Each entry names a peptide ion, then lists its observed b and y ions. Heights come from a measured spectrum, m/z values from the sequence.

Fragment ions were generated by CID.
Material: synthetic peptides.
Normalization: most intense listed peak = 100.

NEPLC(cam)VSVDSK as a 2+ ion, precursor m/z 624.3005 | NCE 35
m/z=234.145, I=3.55 (y(2));
m/z=244.093, I=16.82 (b(2));
m/z=341.146, I=1.06 (b(3));
m/z=349.172, I=2.82 (y(3));
m/z=448.240, I=1.83 (y(4));
m/z=454.230, I=1.65 (b(4));
m/z=454.231, I=1.65 (y(8)++);
m/z=502.758, I=86.08 (y(9)++);
m/z=535.272, I=9.33 (y(5));
m/z=567.279, I=3.22 (y(10)++);
m/z=614.260, I=2.47 (b(5));
m/z=634.341, I=4.29 (y(6));
m/z=713.329, I=4.93 (b(6));
m/z=794.371, I=7.04 (y(7));
m/z=800.361, I=0.96 (b(7));
m/z=899.429, I=1.75 (b(8));
m/z=907.455, I=2.40 (y(8));
m/z=1004.508, I=100.00 (y(9));
m/z=1014.456, I=3.67 (b(9));
m/z=1101.488, I=0.56 (b(10));
m/z=1133.551, I=0.18 (y(10))

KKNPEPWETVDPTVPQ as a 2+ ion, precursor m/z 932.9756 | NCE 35
m/z=343.198, I=2.10 (y(3));
m/z=371.240, I=0.81 (b(3));
m/z=444.245, I=0.10 (y(4));
m/z=468.293, I=0.17 (b(4));
m/z=505.259, I=0.20 (b(8)++);
m/z=541.298, I=32.42 (y(5));
m/z=597.336, I=4.93 (b(5));
m/z=605.317, I=0.37 (b(10)++);
m/z=656.325, I=1.07 (y(6));
m/z=662.830, I=1.38 (b(11)++);
m/z=694.388, I=0.72 (b(6));
m/z=711.357, I=1.52 (b(12)++);
m/z=755.393, I=0.43 (y(7));
m/z=761.880, I=1.80 (b(13)++);
m/z=811.415, I=99.41 (b(14)++);
m/z=856.441, I=0.78 (y(8));
m/z=859.941, I=11.22 (b(15)++);
m/z=868.928, I=2.80 (y(15)++);
m/z=880.468, I=1.77 (b(7));
m/z=985.484, I=0.40 (y(9));
m/z=1009.510, I=6.91 (b(8));
m/z=1110.558, I=1.88 (b(9));
m/z=1171.563, I=0.05 (y(10));
m/z=1209.626, I=8.93 (b(10));
m/z=1268.616, I=4.73 (y(11));
m/z=1324.653, I=100.00 (b(11));
m/z=1397.658, I=0.09 (y(12));
m/z=1421.706, I=0.66 (b(12));
m/z=1494.711, I=3.00 (y(13));
m/z=1522.754, I=2.69 (b(13));
m/z=1608.754, I=1.13 (y(14));
m/z=1621.822, I=95.26 (b(14));
m/z=1718.875, I=0.14 (b(15));
m/z=1736.849, I=0.17 (y(15))

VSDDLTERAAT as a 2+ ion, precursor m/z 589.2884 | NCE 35
m/z=187.108, I=1.39 (b(2));
m/z=191.103, I=1.29 (y(2));
m/z=262.140, I=0.92 (y(3));
m/z=302.135, I=2.09 (b(3));
m/z=417.162, I=3.67 (b(4));
m/z=418.241, I=6.99 (y(4));
m/z=438.725, I=0.38 (y(8)++);
m/z=458.722, I=2.71 (b(8)++);
m/z=494.241, I=25.32 (b(9)++);
m/z=496.238, I=1.07 (y(9)++);
m/z=529.759, I=100.00 (b(10)++);
m/z=530.246, I=37.89 (b(5));
m/z=539.754, I=2.70 (y(10)++);
m/z=547.283, I=9.46 (y(5));
m/z=631.293, I=2.99 (b(6));
m/z=648.331, I=21.34 (y(6));
m/z=760.336, I=2.00 (b(7));
m/z=761.415, I=6.28 (y(7));
m/z=876.442, I=3.96 (y(8));
m/z=916.437, I=8.62 (b(8));
m/z=987.474, I=14.58 (b(9));
m/z=991.469, I=6.07 (y(9));
m/z=1058.511, I=15.28 (b(10));
m/z=1078.501, I=2.37 (y(10))

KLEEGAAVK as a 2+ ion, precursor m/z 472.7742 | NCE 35
m/z=147.113, I=10.65 (y(1));
m/z=194.631, I=0.21 (y(4)++);
m/z=223.142, I=0.68 (y(5)++);
m/z=242.186, I=6.89 (b(2));
m/z=246.181, I=13.70 (y(2));
m/z=250.639, I=0.57 (b(4)++);
m/z=279.150, I=0.77 (b(5)++);
m/z=314.669, I=2.29 (b(6)++);
m/z=317.218, I=4.32 (y(3));
m/z=350.187, I=3.29 (b(7)++);
m/z=352.185, I=1.99 (y(7)++);
m/z=371.229, I=15.00 (b(3));
m/z=388.255, I=4.70 (y(4));
m/z=408.727, I=5.55 (y(8)++);
m/z=445.277, I=25.02 (y(5));
m/z=500.271, I=5.65 (b(4));
m/z=557.293, I=7.56 (b(5));
m/z=574.320, I=25.95 (y(6));
m/z=628.330, I=5.05 (b(6));
m/z=699.367, I=17.37 (b(7));
m/z=703.362, I=75.44 (y(7));
m/z=798.436, I=38.04 (b(8));
m/z=816.446, I=100.00 (y(8))

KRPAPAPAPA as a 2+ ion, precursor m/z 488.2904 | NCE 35
m/z=187.108, I=88.53 (y(2));
m/z=258.145, I=1.52 (y(3));
m/z=285.203, I=7.04 (b(2));
m/z=311.195, I=6.56 (b(6)++);
m/z=355.198, I=18.31 (y(4));
m/z=359.722, I=8.43 (b(7)++);
m/z=382.256, I=0.35 (b(3));
m/z=395.240, I=32.64 (b(8)++);
m/z=426.235, I=0.26 (y(5));
m/z=443.767, I=33.25 (b(9)++);
m/z=453.293, I=17.66 (b(4));
m/z=523.287, I=4.93 (y(6));
m/z=550.346, I=0.86 (b(5));
m/z=594.325, I=0.91 (y(7));
m/z=621.383, I=41.65 (b(6));
m/z=691.377, I=8.81 (y(8));
m/z=718.436, I=1.41 (b(7));
m/z=789.473, I=100.00 (b(8));
m/z=847.478, I=3.07 (y(9));
m/z=886.526, I=0.25 (b(9))

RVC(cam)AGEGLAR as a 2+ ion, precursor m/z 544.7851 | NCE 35
m/z=175.119, I=26.17 (y(1));
m/z=246.156, I=3.13 (y(2));
m/z=256.177, I=2.49 (b(2));
m/z=272.637, I=0.83 (b(5)++);
m/z=273.156, I=0.48 (y(5)++);
m/z=301.666, I=0.02 (y(6)++);
m/z=337.158, I=1.94 (b(6)++);
m/z=337.185, I=1.94 (y(7)++);
m/z=359.240, I=1.84 (y(3));
m/z=365.669, I=4.98 (b(7)++);
m/z=416.207, I=100.00 (b(3));
m/z=416.262, I=100.00 (y(4));
m/z=417.200, I=18.47 (y(8)++);
m/z=422.211, I=2.99 (b(8)++);
m/z=457.729, I=1.66 (b(9)++);
m/z=466.735, I=1.47 (y(9)++);
m/z=487.245, I=11.55 (b(4));
m/z=545.304, I=0.09 (y(5));
m/z=602.326, I=14.51 (y(6));
m/z=673.309, I=98.00 (b(6));
m/z=673.363, I=98.00 (y(7));
m/z=730.330, I=41.33 (b(7));
m/z=833.393, I=36.40 (y(8));
m/z=843.414, I=48.34 (b(8));
m/z=914.451, I=60.21 (b(9));
m/z=932.462, I=41.38 (y(9))

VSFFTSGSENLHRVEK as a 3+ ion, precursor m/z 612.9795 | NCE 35
m/z=187.108, I=2.79 (b(2));
m/z=188.116, I=0.06 (y(3)++);
m/z=266.166, I=0.07 (y(4)++);
m/z=276.155, I=0.20 (y(2));
m/z=334.176, I=2.04 (b(3));
m/z=375.224, I=0.27 (y(3));
m/z=391.238, I=0.25 (y(6)++);
m/z=448.259, I=0.85 (y(7)++);
m/z=481.245, I=2.22 (b(4));
m/z=512.780, I=0.79 (y(8)++);
m/z=531.325, I=0.63 (y(4));
m/z=556.296, I=1.63 (y(9)++);
m/z=582.292, I=1.51 (b(5));
m/z=584.807, I=6.43 (y(10)++);
m/z=628.323, I=12.06 (y(11)++);
m/z=668.384, I=0.36 (y(5));
m/z=669.324, I=0.97 (b(6));
m/z=678.847, I=34.57 (y(12)++);
m/z=726.346, I=0.35 (b(7));
m/z=731.857, I=0.14 (b(13)++);
m/z=752.381, I=44.38 (y(13)++);
m/z=781.392, I=0.63 (b(14)++);
m/z=781.468, I=0.63 (y(6));
m/z=813.378, I=0.29 (b(8));
m/z=825.915, I=100.00 (y(14)++);
m/z=869.431, I=36.28 (y(15)++);
m/z=895.511, I=0.18 (y(7));
m/z=1024.553, I=0.07 (y(8));
m/z=1056.463, I=0.17 (b(10))

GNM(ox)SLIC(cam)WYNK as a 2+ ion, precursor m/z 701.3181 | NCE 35
m/z=261.156, I=10.38 (y(2));
m/z=319.107, I=5.50 (b(3));
m/z=406.139, I=3.27 (b(4));
m/z=424.219, I=21.28 (y(3));
m/z=442.210, I=0.55 (y(6)++);
m/z=519.223, I=21.57 (b(5));
m/z=542.268, I=0.62 (y(8)++);
m/z=610.298, I=31.49 (y(4));
m/z=615.786, I=48.83 (y(9)++);
m/z=632.307, I=28.08 (b(6));
m/z=770.329, I=100.00 (y(5));
m/z=792.338, I=10.91 (b(7));
m/z=883.413, I=86.96 (y(6));
m/z=978.417, I=12.60 (b(8));
m/z=996.497, I=16.25 (y(7));
m/z=1083.529, I=29.59 (y(8));
m/z=1141.480, I=11.46 (b(9));
m/z=1230.565, I=1.47 (y(9));
m/z=1255.523, I=9.12 (b(10))

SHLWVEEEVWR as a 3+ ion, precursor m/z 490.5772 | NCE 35
m/z=175.119, I=16.63 (y(1));
m/z=181.103, I=0.37 (y(2)++);
m/z=225.098, I=2.48 (b(2));
m/z=230.637, I=8.05 (y(3)++);
m/z=295.158, I=6.80 (y(4)++);
m/z=312.169, I=13.35 (b(5)++);
m/z=338.182, I=4.62 (b(3));
m/z=359.680, I=41.85 (y(5)++);
m/z=361.198, I=100.00 (y(2));
m/z=376.690, I=50.24 (b(6)++);
m/z=424.201, I=22.19 (y(6)++);
m/z=441.211, I=75.20 (b(7)++);
m/z=460.267, I=84.33 (y(3));
m/z=505.733, I=74.02 (b(8)++);
m/z=524.262, I=13.95 (b(4));
m/z=555.267, I=87.11 (b(9)++);
m/z=566.775, I=7.89 (y(8)++);
m/z=589.309, I=56.74 (y(4));
m/z=623.317, I=58.15 (y(9)++);
m/z=623.330, I=58.15 (b(5));
m/z=648.306, I=15.59 (b(10)++);
m/z=691.846, I=1.75 (y(10)++);
m/z=718.352, I=65.87 (y(5));
m/z=752.373, I=48.71 (b(6));
m/z=847.394, I=7.53 (y(6));
m/z=881.415, I=13.70 (b(7));
m/z=946.463, I=0.19 (y(7));
m/z=1010.458, I=12.78 (b(8));
m/z=1109.526, I=1.40 (b(9))